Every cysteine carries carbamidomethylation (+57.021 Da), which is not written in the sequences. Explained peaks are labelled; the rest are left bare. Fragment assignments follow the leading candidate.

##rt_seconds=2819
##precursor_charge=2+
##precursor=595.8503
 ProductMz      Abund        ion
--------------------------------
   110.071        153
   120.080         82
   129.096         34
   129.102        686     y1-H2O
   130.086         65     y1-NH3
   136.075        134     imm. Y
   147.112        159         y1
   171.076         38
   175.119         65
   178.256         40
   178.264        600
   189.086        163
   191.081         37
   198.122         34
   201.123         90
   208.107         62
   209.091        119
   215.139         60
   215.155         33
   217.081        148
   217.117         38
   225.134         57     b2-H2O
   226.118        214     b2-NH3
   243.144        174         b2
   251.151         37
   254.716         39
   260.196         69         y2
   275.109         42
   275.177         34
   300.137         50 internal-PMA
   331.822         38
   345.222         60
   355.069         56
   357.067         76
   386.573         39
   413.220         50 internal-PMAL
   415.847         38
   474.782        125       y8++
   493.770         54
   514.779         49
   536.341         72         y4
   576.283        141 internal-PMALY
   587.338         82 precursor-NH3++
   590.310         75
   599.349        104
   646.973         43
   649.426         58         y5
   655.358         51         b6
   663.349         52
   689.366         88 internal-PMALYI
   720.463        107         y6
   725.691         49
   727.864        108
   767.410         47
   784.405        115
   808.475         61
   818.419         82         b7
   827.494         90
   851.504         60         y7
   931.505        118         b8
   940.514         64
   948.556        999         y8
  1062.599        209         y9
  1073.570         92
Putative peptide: KNPMALYILK
Confidence: firm, 99%
Modifications: none | Molecular formula: C56H95N13O13S | Calculated mass: 1189.6893 Da | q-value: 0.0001 | From protein: Hepatic and glial cell adhesion molecule (HEPACAM, A0A096MPM8) | Position in protein: 305-314

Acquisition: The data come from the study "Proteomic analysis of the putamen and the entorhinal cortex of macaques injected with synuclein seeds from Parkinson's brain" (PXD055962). Sample details: organism: Papio (baboon). Digestion enzyme: trypsin. Instrument = Orbitrap Fusion Lumos; fragmentation = HCD.